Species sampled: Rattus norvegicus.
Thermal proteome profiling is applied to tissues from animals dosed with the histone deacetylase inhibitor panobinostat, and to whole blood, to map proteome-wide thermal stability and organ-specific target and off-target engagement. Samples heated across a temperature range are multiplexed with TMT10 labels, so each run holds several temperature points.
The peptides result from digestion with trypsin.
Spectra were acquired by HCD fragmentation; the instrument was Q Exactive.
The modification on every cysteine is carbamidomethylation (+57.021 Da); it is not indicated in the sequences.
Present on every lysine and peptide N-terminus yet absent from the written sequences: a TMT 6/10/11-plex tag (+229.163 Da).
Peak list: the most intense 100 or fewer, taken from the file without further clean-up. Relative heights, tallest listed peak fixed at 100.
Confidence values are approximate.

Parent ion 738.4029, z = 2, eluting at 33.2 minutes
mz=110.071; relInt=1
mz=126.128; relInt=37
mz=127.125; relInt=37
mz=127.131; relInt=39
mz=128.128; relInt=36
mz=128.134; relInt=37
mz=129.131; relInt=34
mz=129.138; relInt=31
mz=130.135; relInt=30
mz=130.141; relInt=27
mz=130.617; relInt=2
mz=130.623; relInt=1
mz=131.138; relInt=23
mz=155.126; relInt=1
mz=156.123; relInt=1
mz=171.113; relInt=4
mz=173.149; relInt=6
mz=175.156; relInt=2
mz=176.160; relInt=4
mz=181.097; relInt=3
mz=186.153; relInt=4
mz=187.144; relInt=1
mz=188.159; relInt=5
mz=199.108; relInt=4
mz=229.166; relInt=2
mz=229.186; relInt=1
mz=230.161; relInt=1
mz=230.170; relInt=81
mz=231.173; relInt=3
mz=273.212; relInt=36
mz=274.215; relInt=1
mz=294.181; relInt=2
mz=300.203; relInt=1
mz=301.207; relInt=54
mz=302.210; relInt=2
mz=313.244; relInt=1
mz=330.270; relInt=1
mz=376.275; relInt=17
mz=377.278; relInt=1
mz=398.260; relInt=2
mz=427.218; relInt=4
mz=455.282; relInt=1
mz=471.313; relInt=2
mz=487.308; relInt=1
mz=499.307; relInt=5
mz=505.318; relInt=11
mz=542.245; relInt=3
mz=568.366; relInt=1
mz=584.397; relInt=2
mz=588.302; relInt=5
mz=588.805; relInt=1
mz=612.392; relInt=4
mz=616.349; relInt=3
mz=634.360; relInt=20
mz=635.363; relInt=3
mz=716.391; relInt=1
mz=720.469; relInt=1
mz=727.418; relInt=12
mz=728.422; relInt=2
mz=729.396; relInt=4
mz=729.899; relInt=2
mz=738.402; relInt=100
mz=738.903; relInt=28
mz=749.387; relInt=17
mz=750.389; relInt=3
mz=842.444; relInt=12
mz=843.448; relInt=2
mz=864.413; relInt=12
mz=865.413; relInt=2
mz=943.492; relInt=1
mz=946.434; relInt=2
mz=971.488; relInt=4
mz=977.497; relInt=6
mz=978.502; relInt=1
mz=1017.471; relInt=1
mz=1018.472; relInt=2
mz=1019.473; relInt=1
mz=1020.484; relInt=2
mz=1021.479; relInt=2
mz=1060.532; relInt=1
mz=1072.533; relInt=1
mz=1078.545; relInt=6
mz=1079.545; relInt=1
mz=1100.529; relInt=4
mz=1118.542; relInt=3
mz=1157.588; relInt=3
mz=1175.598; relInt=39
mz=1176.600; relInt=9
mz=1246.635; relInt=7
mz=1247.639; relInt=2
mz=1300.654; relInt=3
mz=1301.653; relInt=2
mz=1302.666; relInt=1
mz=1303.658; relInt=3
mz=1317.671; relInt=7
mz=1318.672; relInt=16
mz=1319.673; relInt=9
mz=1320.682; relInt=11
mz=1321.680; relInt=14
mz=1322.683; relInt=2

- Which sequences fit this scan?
  APTLDDEEK [secure]

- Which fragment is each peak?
  376.275 y1, 505.318 y2, 634.360 y3, 749.387 y4, 864.413 y5, 977.497 y6, 1078.545 y7, 1175.598 y8, 588.302 y8²⁺, 301.207 b1, 398.260 b2, 499.307 b3, 612.392 b4, 727.418 b5, 842.444 b6, 971.488 b7, 1100.529 b8, 487.308 y2-H2O, 616.349 y3-H2O, 1060.532 y7-H2O, 1157.588 y8-H2O, 273.212 a1, 471.313 a3, 584.397 a4, 943.492 a7, 1072.533 a8, 729.396 precursor-H2O²⁺, 738.402 precursor²⁺, 171.113 internal-PT-CO, 181.097 internal-PT-H2O, 199.108 internal-PT, 427.218 internal-PTLD, 542.245 internal-PTLDD, 230.170 intact tag, 126.128 reporter, 127.125 reporter, 127.131 reporter, 128.128 reporter, 128.134 reporter, 129.131 reporter, 129.138 reporter, 130.135 reporter, 130.141 reporter, 131.138 reporter, 231.173 intact tag isotope, 274.215 a1 isotope, 302.210 b1 isotope, 377.278 y1 isotope, 588.805 y8²⁺ isotope, 635.363 y3 isotope, 728.422 b5 isotope, 729.899 precursor-H2O²⁺ isotope, 738.903 precursor²⁺ isotope, 750.389 y4 isotope, 843.448 b6 isotope, 865.413 y5 isotope, 978.502 y6 isotope, 1079.545 y7 isotope, 1176.600 y8 isotope

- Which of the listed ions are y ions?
  y1, y2, y3, y4, y5, y6, y7 and y8.

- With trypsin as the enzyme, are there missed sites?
  No.